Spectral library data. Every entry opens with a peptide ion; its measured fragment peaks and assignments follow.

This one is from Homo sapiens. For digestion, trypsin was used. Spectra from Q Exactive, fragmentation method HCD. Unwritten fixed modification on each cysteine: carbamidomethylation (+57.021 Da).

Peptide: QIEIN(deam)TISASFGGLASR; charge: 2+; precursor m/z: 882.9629
[129.0664, 84],
[136.0762, 66],
[169.1342, 52],
[175.1195, 104] "y(1)",
[196.1451, 165],
[197.1291, 302] "int. TI-18",
[214.1556, 366] "a(2)",
[215.1394, 54] "int. TI",
[217.0826, 56] "int. N(deam)T",
[224.1399, 108] "b(2)-18",
[225.1240, 169] "b(2)-17",
[242.1507, 204] "b(2)",
[243.1335, 63] "int. IE",
[312.1572, 83],
[333.1885, 53] "y(3)",
[353.1828, 221] "b(3)-18",
[354.1656, 195] "b(3)-17",
[371.1934, 250] "b(3)",
[439.2557, 74],
[441.1995, 63],
[466.2677, 72] "b(4)-18",
[467.2516, 98] "b(4)-17",
[560.3171, 152] "y(6)",
[581.2953, 103] "b(5)-18",
[665.3197, 75],
[682.3408, 70] "b(6)-18",
[683.3307, 100] "b(6)-17",
[707.3851, 135] "y(7)",
[727.3643, 252],
[794.4161, 320] "y(8)",
[865.4538, 303] "y(9)",
[873.9577, 187] "p-18^2",
[952.4863, 999] "y(10)",
[1065.5725, 315] "y(11)",
[1144.5883, 76],
[1166.6196, 360] "y(12)",
[1263.6318, 52] "y(13)-18",
[1281.6462, 514] "y(13)",
[1394.7329, 244] "y(14)",
[1523.7710, 378] "y(15)"
Reliability: 0.99

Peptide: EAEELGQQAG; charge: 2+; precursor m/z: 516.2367
[129.0664, 331] "y(2)-18",
[129.1028, 202],
[130.0503, 206],
[147.0768, 763] "y(2)",
[155.0819, 736],
[169.0612, 181],
[173.0923, 420] "a(2)",
[175.1193, 203],
[183.0769, 999] "b(2)-18",
[186.0877, 976] "int. GQ",
[201.0874, 400] "b(2)",
[240.0984, 398],
[241.0821, 760] "int. EE-18",
[243.1349, 167] "int. EL",
[257.1250, 565] "y(3)-18",
[258.1079, 285] "y(3)-17",
[259.0925, 779] "int. EE",
[275.1354, 312] "y(3)",
[284.1248, 227],
[297.1191, 548],
[299.1721, 344] "int. LGQ",
[312.1195, 719] "b(3)-18",
[314.1449, 346] "int. GQQ",
[330.1301, 450] "b(3)",
[354.1676, 342] "int. EEL-18",
[368.1568, 166],
[372.1762, 252] "int. EEL",
[385.1851, 224] "y(4)-18",
[410.2052, 210],
[423.1511, 287],
[427.2298, 159] "int. LGQQ",
[441.1622, 987] "b(4)-18",
[459.1725, 533] "b(4)",
[536.2349, 168],
[554.2469, 339] "b(5)-18",
[572.2580, 456] "b(5)",
[611.2686, 220] "b(6)-18",
[629.2831, 318] "b(6)",
[646.3030, 173],
[805.3971, 254]
Reliability: 0.99

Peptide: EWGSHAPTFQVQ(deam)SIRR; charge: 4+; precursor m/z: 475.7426
[130.0655, 270],
[132.0811, 225],
[157.0611, 103],
[159.0919, 120] "immonium W",
[170.0605, 99],
[175.1193, 347] "y(1)",
[187.0869, 146],
[187.1445, 247],
[209.1037, 158] "int. HA",
[225.1009, 169] "int. SH",
[246.0990, 160],
[264.1096, 144] "int. GSH-18",
[266.1722, 117] "y(4)^2",
[270.1240, 657],
[276.1346, 101] "int. FQ",
[280.1082, 139],
[282.1201, 357] "int. GSH",
[298.1186, 156] "b(2)-18",
[353.1568, 211] "int. GSHA",
[380.2274, 269] "y(6)^2",
[435.2519, 104] "y(7)-18^2",
[435.7446, 255] "y(7)-17^2",
[444.2570, 358] "y(7)^2",
[480.9292, 118] "y(12)^3",
[514.3113, 109] "y(4)-17",
[517.7916, 416] "y(8)^2",
[528.9468, 106] "y(14)^3",
[551.2353, 126],
[568.3157, 253] "y(9)^2",
[579.2307, 235] "b(5)-18",
[607.8368, 127] "y(10)-18^2",
[608.3329, 182] "y(10)-17^2",
[616.8416, 999] "y(10)^2",
[643.3539, 178] "y(5)-17",
[650.2684, 283] "b(6)-18",
[652.3607, 441] "y(11)^2",
[660.3786, 83] "y(5)",
[734.4213, 130],
[742.4214, 97] "y(6)-17",
[830.3568, 85]
Reliability: 0.98